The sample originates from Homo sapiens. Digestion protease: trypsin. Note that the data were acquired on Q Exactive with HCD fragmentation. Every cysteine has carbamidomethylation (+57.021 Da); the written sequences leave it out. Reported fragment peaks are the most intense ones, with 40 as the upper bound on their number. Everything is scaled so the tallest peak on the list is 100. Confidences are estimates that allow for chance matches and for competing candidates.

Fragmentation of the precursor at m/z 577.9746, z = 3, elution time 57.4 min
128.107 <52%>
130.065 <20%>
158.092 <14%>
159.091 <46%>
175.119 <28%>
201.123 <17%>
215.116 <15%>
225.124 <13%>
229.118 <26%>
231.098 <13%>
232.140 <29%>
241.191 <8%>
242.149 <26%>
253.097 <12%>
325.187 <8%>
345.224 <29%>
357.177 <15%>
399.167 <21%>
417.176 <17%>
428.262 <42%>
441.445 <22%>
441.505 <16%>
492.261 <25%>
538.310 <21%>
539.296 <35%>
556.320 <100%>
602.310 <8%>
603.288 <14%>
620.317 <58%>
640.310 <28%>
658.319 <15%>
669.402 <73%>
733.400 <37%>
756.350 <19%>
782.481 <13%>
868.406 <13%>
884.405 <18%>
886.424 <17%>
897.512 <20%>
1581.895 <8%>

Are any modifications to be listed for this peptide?
Yes. Modification entry: oxidation on M12.

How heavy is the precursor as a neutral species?
In daltons, 1730.902, from (m/z − 1.00728) × 3.

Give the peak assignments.
175.119 -> y1 +R, 232.140 -> y2 +G, 345.224 -> y3 +L, 492.261 -> y4 +M[Oxidation], 620.317 -> y5 +Q, 733.400 -> y6 +L, 417.176 -> b3 +WTE, 658.319 -> b6 +LGA, 886.424 -> b8 +LD, 158.092 -> y1-NH3, 215.116 -> y2-NH3, 428.262 -> y4-CH4SO, 556.320 -> y5-CH4SO, 603.288 -> y5-NH3, 669.402 -> y6-CH4SO, 897.512 -> y8-CH4SO, 399.167 -> b3-H2O, 640.310 -> b6-H2O, 201.123 -> internal LD-CO, 229.118 -> internal LD, 231.098 -> internal TE, 242.149 -> internal LQ, 357.177 -> internal GALD, 159.091 -> immonium W

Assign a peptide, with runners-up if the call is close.
WTELGALDILQM[Oxidation]LGR, near certain, 99%